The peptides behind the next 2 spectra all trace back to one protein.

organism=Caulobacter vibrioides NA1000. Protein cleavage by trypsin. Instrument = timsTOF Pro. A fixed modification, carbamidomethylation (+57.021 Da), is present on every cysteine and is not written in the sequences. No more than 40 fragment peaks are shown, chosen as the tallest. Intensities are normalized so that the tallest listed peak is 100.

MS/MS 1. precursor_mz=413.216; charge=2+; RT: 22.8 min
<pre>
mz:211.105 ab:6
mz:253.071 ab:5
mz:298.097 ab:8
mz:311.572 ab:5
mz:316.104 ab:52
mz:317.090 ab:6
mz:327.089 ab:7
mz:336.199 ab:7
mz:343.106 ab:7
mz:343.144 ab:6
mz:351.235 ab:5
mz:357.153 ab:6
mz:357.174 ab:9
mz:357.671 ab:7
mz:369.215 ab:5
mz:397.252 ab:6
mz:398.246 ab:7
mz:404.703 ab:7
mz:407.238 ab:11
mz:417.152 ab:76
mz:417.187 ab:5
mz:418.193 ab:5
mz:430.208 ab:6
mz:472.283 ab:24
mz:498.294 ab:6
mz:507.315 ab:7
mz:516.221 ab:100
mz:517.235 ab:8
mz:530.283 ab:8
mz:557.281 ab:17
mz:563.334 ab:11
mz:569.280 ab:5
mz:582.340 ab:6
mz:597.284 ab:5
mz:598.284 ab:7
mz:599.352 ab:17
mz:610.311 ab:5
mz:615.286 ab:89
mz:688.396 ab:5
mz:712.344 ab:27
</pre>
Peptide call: LPVVTCH
Assignment confidence: almost certain
Also possible: none found
Identified fragments:
<pre>
mz:211.105 ab:6 "?"
mz:253.071 ab:5 "?"
mz:298.097 ab:8 "y(2)-H2O+"
mz:311.572 ab:5 "?"
mz:316.104 ab:52 "y(2)+"
mz:317.090 ab:6 "?"
mz:327.089 ab:7 "?"
mz:336.199 ab:7 "?"
mz:343.106 ab:7 "?"
mz:343.144 ab:6 "?"
mz:351.235 ab:5 "?"
mz:357.153 ab:6 "?"
mz:357.174 ab:9 "?"
mz:357.671 ab:7 "?"
mz:369.215 ab:5 "?"
mz:397.252 ab:6 "?"
mz:398.246 ab:7 "?"
mz:404.703 ab:7 "parent-NH3++"
mz:407.238 ab:11 "?"
mz:417.152 ab:76 "y(3)+"
mz:417.187 ab:5 "?"
mz:418.193 ab:5 "?"
mz:430.208 ab:6 "?"
mz:472.283 ab:24 "?"
mz:498.294 ab:6 "?"
mz:507.315 ab:7 "?"
mz:516.221 ab:100 "y(4)+"
mz:517.235 ab:8 "?"
mz:530.283 ab:8 "?"
mz:557.281 ab:17 "?"
mz:563.334 ab:11 "?"
mz:569.280 ab:5 "?"
mz:582.340 ab:6 "?"
mz:597.284 ab:5 "y(5)-H2O+"
mz:598.284 ab:7 "?"
mz:599.352 ab:17 "?"
mz:610.311 ab:5 "?"
mz:615.286 ab:89 "y(5)+"
mz:688.396 ab:5 "?"
mz:712.344 ab:27 "y(6)+"
</pre>

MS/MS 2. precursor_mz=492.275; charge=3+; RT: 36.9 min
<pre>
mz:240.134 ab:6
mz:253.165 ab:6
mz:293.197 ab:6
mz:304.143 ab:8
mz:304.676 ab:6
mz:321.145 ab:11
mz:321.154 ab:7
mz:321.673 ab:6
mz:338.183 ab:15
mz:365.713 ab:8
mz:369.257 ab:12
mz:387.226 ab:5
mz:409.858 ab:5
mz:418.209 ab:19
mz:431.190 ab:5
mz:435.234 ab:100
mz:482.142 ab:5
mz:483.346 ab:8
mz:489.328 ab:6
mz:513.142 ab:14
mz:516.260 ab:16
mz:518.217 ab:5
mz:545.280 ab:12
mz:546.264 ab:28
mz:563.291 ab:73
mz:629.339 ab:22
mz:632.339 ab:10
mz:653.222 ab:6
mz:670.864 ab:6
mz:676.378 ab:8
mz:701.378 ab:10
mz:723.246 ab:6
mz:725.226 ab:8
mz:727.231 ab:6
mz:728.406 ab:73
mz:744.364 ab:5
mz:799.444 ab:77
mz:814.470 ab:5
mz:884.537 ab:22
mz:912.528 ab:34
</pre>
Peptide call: VLRPFDALQPYR
Assignment confidence: almost certain
Also possible: none found
Identified fragments:
<pre>
mz:240.134 ab:6 "?"
mz:253.165 ab:6 "?"
mz:293.197 ab:6 "?"
mz:304.143 ab:8 "?"
mz:304.676 ab:6 "?"
mz:321.145 ab:11 "?"
mz:321.154 ab:7 "y(2)-NH3+"
mz:321.673 ab:6 "?"
mz:338.183 ab:15 "y(2)+"
mz:365.713 ab:8 "?"
mz:369.257 ab:12 "b(3)+"
mz:387.226 ab:5 "?"
mz:409.858 ab:5 "?"
mz:418.209 ab:19 "y(3)-NH3+"
mz:431.190 ab:5 "PFDA internal"
mz:435.234 ab:100 "y(3)+"
mz:482.142 ab:5 "?"
mz:483.346 ab:8 "?"
mz:489.328 ab:6 "?"
mz:513.142 ab:14 "?"
mz:516.260 ab:16 "?"
mz:518.217 ab:5 "?"
mz:545.280 ab:12 "y(4)-H2O+"
mz:546.264 ab:28 "y(4)-NH3+"
mz:563.291 ab:73 "y(4)+"
mz:629.339 ab:22 "?"
mz:632.339 ab:10 "?"
mz:653.222 ab:6 "?"
mz:670.864 ab:6 "?"
mz:676.378 ab:8 "y(5)+"
mz:701.378 ab:10 "?"
mz:723.246 ab:6 "?"
mz:725.226 ab:8 "?"
mz:727.231 ab:6 "?"
mz:728.406 ab:73 "b(6)+"
mz:744.364 ab:5 "?"
mz:799.444 ab:77 "b(7)+"
mz:814.470 ab:5 "?"
mz:884.537 ab:22 "a(8)+"
mz:912.528 ab:34 "b(8)+"
</pre>

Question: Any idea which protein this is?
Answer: UPF0246 protein CCNA_03496 (CCNA_03496, B8H5B6).

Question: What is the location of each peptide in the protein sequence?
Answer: VLRPFDALQPYR (115-126), LPVVTCH (184-190).

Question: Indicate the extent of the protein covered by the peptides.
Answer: 19 of the 255 residues, or 7%.